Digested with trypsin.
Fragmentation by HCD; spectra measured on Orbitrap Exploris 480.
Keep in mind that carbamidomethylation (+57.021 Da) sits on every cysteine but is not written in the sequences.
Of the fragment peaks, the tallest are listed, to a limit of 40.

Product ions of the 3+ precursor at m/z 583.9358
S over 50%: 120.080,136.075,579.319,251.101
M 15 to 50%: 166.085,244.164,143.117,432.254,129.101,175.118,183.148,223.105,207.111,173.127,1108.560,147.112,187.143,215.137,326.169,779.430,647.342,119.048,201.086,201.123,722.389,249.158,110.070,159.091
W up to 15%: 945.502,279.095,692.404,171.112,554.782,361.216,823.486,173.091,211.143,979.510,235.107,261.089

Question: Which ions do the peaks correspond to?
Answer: [(175.12, "y1"), (361.22, "y3"), (432.25, "y4"), (579.32, "y5"), (692.40, "y6"), (779.43, "y7"), (979.51, "y9"), (1108.56, "y10"), (554.78, "y10 2+"), (279.10, "b2"), (261.09, "b2-H2O"), (251.10, "a2"), (173.09, "int. AE-CO"), (173.13, "int. SL-CO"), (201.09, "int. AE"), (201.12, "int. SL"), (207.11, "int. YA-CO"), (235.11, "int. YA"), (120.08, "imm(F)"), (136.08, "imm(Y)")]

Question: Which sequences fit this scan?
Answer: DYYAEEAESLFASVR
Assignment confidence: very high, 99%